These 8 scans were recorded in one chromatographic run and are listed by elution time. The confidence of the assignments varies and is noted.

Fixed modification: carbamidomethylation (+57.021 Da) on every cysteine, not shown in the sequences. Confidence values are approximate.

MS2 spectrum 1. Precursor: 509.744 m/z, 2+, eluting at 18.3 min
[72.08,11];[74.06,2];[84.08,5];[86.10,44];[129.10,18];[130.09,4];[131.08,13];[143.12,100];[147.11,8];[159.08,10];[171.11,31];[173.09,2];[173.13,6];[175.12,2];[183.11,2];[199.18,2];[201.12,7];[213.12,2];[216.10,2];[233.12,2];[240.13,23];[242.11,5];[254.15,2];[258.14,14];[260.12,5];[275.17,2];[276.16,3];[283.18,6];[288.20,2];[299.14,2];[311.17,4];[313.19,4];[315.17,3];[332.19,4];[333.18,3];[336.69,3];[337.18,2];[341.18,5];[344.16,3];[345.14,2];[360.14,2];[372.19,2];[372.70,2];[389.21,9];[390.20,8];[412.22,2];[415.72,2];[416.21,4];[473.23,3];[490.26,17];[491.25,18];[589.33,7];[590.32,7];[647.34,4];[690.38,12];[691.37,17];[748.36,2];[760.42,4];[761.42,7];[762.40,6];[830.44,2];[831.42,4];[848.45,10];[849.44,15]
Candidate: EENRTGANK, probability 85%
Peaks accounted for: 74.06 = imm. T, 84.08 = imm. K-NH3, 129.10 = y1-H2O, 130.09 = y1-NH3, 147.11 = y1, 315.17 = y3-NH3, 332.19 = y3, 344.16 = b6++, 345.14 = a3, 372.19 = y4-NH3, 389.21 = y4, 473.23 = y5-NH3, 490.26 = y5

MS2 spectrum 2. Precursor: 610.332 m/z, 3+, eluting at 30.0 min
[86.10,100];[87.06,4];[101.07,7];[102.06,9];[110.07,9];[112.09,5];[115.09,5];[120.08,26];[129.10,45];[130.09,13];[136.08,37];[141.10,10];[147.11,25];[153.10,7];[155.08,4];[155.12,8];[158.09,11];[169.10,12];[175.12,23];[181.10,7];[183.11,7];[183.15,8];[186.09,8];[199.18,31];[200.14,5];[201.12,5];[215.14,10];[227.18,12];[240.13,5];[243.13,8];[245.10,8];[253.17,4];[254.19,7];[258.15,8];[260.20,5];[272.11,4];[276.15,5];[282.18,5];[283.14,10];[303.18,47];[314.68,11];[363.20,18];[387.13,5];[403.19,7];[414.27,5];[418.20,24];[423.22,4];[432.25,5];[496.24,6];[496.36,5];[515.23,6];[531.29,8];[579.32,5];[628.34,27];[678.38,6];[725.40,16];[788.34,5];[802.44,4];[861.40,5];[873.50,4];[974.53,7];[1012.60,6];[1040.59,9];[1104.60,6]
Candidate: QPSGGGLKTNRPRVM[+15.9949]SK, probability 30%
Peaks accounted for: 86.10 = imm. L/I, 87.06 = imm. N, 101.07 = a1, 112.09 = imm. R-NH3, 129.10 = y1-H2O, 130.09 = y1-NH3, 147.11 = y1, 363.20 = b8++, 725.40 = b8, 802.44 = y15++, 1040.59 = y9-CH4SO, 1104.60 = y9

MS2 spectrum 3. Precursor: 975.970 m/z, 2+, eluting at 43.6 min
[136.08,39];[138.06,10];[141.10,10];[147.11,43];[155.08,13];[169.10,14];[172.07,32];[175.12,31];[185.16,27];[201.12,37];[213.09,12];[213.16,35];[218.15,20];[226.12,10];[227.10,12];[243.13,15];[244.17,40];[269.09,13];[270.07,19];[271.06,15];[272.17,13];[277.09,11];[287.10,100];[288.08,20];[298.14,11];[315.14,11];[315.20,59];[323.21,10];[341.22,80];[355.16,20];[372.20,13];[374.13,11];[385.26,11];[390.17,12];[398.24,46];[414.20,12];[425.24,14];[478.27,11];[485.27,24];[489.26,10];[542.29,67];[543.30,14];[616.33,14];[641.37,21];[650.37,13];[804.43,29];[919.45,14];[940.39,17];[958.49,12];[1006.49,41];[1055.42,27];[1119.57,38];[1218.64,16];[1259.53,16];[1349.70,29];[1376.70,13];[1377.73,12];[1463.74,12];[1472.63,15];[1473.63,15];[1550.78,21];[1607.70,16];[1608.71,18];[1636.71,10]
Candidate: no reliable match

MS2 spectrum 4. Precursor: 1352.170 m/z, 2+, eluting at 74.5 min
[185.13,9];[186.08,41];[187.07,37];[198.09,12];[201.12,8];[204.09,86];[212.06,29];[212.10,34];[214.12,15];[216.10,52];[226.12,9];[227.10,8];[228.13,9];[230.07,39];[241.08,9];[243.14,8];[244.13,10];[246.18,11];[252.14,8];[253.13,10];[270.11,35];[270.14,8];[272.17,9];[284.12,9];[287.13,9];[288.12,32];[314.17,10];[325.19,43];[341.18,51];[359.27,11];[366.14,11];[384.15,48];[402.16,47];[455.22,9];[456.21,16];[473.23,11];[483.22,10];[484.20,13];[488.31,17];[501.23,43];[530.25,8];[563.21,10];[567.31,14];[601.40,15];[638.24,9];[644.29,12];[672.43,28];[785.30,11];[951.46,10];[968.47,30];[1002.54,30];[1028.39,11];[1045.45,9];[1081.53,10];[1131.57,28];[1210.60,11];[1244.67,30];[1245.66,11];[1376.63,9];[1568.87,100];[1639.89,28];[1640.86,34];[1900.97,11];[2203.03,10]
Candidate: no peptide assigned

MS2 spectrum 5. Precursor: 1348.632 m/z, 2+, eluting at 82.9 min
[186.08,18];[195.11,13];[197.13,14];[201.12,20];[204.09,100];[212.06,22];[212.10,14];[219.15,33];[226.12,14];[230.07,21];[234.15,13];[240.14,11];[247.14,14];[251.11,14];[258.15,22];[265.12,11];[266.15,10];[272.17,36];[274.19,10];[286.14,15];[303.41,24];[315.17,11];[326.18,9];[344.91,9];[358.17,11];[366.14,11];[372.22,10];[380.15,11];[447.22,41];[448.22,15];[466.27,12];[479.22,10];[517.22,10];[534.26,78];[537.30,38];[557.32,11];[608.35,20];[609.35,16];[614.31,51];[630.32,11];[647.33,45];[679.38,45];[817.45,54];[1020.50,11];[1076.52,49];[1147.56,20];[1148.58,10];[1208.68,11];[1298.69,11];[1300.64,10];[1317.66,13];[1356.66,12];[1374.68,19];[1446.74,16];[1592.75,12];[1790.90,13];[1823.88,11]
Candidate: not identified

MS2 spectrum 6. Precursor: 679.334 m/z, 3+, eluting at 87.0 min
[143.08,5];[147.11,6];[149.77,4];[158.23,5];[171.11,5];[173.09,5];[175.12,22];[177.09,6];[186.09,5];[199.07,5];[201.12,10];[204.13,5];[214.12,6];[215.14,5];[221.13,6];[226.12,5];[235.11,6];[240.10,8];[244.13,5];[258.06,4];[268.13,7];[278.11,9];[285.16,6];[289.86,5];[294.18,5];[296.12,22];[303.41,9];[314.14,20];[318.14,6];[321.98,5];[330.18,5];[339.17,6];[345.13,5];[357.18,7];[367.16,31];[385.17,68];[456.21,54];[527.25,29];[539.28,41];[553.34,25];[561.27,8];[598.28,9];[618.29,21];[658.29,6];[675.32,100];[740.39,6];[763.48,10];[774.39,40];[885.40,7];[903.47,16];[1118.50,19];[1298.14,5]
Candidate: no peptide assigned

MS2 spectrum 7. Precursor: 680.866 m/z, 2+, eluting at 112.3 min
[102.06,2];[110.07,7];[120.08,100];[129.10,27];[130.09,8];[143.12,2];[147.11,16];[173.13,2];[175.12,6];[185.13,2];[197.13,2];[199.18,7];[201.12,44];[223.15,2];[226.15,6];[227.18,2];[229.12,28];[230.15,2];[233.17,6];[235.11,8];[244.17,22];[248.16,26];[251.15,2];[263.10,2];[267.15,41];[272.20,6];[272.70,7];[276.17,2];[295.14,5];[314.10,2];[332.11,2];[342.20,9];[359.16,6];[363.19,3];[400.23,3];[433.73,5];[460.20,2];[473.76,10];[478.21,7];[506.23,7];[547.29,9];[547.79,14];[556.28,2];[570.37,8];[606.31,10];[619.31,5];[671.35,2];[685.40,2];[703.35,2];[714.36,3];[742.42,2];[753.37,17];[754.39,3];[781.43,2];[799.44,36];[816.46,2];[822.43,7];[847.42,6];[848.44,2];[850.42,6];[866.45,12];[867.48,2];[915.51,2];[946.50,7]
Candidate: no peptide assigned

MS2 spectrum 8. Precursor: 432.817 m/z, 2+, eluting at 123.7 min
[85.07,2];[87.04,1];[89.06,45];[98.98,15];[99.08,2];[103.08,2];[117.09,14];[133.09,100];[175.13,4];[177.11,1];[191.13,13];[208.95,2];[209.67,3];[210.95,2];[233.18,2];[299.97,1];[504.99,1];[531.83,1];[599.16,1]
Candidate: unidentified

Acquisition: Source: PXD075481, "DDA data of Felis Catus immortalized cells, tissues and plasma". Source species: Felis catus. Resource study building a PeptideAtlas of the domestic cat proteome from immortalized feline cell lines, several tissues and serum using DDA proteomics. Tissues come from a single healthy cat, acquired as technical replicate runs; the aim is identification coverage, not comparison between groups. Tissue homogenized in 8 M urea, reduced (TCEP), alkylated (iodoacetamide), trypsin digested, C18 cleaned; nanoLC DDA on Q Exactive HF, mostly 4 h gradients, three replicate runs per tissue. Sample details: material: brain tissue; health: healthy. The peptides result from digestion with trypsin. The fragmentation method was HCD, and the measurements were made on Q Exactive HF.